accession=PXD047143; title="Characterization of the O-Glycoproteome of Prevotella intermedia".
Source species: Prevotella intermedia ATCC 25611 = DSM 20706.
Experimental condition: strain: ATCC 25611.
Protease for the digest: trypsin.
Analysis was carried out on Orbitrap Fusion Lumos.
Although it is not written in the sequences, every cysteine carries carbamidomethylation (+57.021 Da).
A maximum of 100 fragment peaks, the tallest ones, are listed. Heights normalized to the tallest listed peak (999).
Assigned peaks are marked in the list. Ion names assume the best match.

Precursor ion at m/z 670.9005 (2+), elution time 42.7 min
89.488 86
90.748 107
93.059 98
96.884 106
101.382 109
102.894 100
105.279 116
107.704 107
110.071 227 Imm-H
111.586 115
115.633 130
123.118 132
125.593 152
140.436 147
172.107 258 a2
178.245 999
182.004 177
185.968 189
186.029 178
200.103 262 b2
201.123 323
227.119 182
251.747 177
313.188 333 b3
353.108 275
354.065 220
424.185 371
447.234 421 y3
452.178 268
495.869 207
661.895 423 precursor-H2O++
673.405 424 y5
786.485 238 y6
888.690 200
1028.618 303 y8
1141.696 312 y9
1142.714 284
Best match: QAIELLIIHYK - 0.99
Theoretical neutral mass: 1339.7864 Da; Error: +0.1 ppm; Intensity explained: 37%; Neutral mass: 1339.786 Da